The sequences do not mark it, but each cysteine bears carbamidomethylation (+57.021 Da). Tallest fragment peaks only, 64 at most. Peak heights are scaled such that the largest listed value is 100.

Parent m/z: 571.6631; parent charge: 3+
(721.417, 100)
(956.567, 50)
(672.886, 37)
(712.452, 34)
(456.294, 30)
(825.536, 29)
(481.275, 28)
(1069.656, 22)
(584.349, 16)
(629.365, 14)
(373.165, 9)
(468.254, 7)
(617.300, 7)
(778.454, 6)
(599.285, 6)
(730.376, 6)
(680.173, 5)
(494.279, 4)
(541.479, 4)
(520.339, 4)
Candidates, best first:
- SALPSSTIMIKQPIAR (secure)
Chemical formula: C75H133N21O22S | Matched intensity: 87% | Backbone bonds with an ion: 9 of 15 | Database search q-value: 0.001 | Order not shown by the fragments: S1-L3, S6-T7, P13-R16
Fragment assignments: {"456.294": "y4", "481.275": "y13(3+)", "584.349": "y5", "617.300": "int PSSTIM", "629.365": "y11(2+)", "672.886": "y12(2+)", "712.452": "y6", "721.417": "y13(2+)", "825.536": "y7", "956.567": "y8", "1069.656": "y9"}

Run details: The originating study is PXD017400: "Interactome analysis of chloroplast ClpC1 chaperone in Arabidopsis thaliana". The sample material stems from Arabidopsis thaliana. In vivo substrate trapping of the chloroplast chaperone CLPC1 in Arabidopsis thaliana. Rosette leaf extracts from plants expressing STREPII-tagged CLPC1 wild type or a Walker B trap mutant were affinity purified and analysed by gel-slice LC-MS/MS to find enriched interactors. The sample: material: rosette leaf, StrepTactin affinity eluate. The peptides come from proteins digested with trypsin. The data come from Q Exactive.